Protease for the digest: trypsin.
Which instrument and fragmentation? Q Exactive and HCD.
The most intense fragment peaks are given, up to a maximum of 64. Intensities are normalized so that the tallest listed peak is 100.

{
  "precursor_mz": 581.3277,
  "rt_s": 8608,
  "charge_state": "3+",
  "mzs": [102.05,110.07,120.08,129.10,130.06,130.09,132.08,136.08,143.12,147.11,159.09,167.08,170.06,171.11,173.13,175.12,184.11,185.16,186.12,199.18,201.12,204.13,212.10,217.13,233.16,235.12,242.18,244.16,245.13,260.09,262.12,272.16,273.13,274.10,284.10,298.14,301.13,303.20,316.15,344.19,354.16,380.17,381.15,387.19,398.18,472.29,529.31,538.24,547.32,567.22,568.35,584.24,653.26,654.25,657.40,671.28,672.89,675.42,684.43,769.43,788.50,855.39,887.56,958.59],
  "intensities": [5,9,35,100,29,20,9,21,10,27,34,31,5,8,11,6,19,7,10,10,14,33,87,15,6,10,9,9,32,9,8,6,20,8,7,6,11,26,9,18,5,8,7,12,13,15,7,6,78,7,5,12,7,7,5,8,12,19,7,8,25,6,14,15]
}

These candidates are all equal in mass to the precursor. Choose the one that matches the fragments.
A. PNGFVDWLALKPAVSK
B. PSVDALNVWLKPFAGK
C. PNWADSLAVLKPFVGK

C, i.e. PNWADSLAVLKPFVGK.

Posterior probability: 99%
Assignments:
| m/z | ion |
|---|---|
| 120.08 | imm. F |
| 129.10 | y1-H2O |
| 130.09 | y1-NH3 |
| 143.12 | int(AV-CO) |
| 147.11 | y1 |
| 159.09 | imm. W |
| 171.11 | int(AV) |
| 173.13 | int(SL-CO) |
| 184.11 | a2 |
| 186.12 | y2-H2O |
| 201.12 | int(SL) |
| 204.13 | y2 |
| 212.10 | b2 |
| 217.13 | int(PF-CO) |
| 242.18 | int(LK) |
| 245.13 | int(PF) |
| 273.13 | int(NW-CO) |
| 274.10 | int(ADS) |
| 298.14 | int(DSL-H2O) |
| 301.13 | int(NW) |
| 303.20 | y3 |
| 316.15 | int(DSL) |
| 344.19 | int(PFV) |
| 380.17 | b3-H2O |
| 381.15 | b3-NH3 |
| 387.19 | int(ADSL) |
| 398.18 | b3 |
| 472.29 | int(KPFV) |
| 547.32 | y5 |
| 567.22 | b5-NH3 |
| 584.24 | b5 |
| 653.26 | b6-H2O |
| 654.25 | b6-NH3 |
| 671.28 | b6 |
| 672.89 | y13(2+) |
| 675.42 | y6 |
| 788.50 | y7 |
| 855.39 | b8 |
| 887.56 | y8 |
| 958.59 | y9 |